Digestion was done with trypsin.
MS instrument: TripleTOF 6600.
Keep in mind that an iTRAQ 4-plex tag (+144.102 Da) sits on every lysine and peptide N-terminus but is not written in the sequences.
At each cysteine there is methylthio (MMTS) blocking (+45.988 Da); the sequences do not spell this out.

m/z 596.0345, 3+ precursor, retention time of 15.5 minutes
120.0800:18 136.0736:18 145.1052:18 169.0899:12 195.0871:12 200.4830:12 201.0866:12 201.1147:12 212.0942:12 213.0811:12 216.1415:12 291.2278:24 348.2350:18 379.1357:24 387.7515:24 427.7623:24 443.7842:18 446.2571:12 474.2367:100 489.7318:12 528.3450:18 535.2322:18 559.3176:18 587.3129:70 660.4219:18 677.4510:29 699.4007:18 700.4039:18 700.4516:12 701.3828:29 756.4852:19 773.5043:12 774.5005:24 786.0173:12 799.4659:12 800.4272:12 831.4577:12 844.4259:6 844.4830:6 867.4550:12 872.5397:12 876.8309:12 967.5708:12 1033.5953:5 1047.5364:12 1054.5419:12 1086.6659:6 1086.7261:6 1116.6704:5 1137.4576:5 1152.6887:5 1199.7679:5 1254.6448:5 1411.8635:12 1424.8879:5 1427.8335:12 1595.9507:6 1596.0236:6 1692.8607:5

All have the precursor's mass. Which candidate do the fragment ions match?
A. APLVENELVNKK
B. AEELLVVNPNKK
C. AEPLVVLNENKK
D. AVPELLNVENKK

B, namely AEELLVVNPNKK.

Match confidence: 0.99
Annotated peaks:
  677.45 y3
  774.50 y4
  387.75 y4^2
  1086.67 y7
  1199.77 y8
  474.24 b3
  587.31 b4
  700.40 b5
  799.47 b6
  660.42 y3-NH3
  1424.89 y10-NH3
  559.32 a4